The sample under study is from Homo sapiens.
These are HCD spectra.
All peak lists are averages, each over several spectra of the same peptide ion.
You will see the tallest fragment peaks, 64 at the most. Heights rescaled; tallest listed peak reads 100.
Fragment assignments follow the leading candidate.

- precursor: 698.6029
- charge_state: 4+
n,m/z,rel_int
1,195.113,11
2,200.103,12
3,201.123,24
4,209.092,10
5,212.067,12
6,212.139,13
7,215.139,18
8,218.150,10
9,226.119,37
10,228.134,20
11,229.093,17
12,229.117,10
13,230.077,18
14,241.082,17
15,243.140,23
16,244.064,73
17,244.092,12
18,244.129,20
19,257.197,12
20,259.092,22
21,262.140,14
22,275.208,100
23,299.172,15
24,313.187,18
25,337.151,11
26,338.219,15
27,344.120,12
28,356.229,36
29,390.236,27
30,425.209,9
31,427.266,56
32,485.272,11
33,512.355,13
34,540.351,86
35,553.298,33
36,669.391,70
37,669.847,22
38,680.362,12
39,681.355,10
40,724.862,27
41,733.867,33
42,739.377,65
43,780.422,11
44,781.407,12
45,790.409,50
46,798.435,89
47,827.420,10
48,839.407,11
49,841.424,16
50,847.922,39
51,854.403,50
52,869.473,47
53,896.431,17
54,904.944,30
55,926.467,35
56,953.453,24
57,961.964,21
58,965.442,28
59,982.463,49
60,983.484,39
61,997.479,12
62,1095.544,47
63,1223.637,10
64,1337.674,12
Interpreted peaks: 275.208 is y2, 798.435 is b7, 540.351 is b5, 669.391 is b6, 739.377 is y5, 427.266 is b4, 790.409 is y12^2, 854.403 is y6, 982.463 is y7, 1095.544 is y8, 869.473 is b8, 847.922 is y13^2, 356.229 is b3, 553.298 is y4, 733.867 is y11^2, 904.944 is y14^2, 965.442 is y7-NH3, 390.236 is y3, 724.862 is y11-H2O^2, 953.453 is y15-NH3^2, 201.123 is internal-DL-CO, 243.140 is internal-NK, 259.092 is internal-EE, 961.964 is y15^2, 244.129 is internal-DK, 228.134 is internal-VQ, 313.187 is internal-QAL, 230.077 is internal-ND, 229.093 is internal-NN, 241.082 is internal-EE-H2O, 299.172 is internal-VQA, 338.219 is b3-H2O, 512.355 is a5, 781.407 is b7-NH3, 344.120 is internal-NND, 257.197 is y2-H2O, 200.103 is internal-QA, 997.479 is y16^2, 1337.674 is y10, 244.092 is internal-EN, 780.422 is b7-H2O, 485.272 is internal-LENK, 839.407 is y13-NH3^2, 1223.637 is y9, 229.117 is internal-DL
Suggested sequence: KVQALEEANNDLENKIQDWYDKK (near certain, 99%)
Mods: none | Monoisotopic mass: 2790.3824 Da | Backbone bonds with an ion: 19 of 22 | Species: Homo sapiens